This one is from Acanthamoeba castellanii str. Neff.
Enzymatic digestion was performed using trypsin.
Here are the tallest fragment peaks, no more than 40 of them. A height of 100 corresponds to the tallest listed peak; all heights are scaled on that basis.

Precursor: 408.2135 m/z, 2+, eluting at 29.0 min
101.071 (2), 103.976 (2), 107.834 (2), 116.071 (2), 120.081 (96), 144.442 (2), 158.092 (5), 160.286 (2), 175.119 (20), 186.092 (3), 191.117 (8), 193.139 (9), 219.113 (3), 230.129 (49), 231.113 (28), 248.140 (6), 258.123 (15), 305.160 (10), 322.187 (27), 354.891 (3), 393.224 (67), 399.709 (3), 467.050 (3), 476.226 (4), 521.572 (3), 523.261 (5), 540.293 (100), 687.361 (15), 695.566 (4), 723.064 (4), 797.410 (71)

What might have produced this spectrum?
AGFFAFR, probability 0.99

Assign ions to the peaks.
101.071: a2 | 120.081: F immonium | 158.092: y1-NH3 | 175.119: y1 | 191.117: int(FA-CO) | 219.113: int(FA) | 248.140: a3 | 258.123: b3-H2O | 305.160: y2-NH3 | 322.187: y2 | 393.224: y3 | 476.226: b5-H2O | 523.261: y4-NH3 | 540.293: y4 | 687.361: y5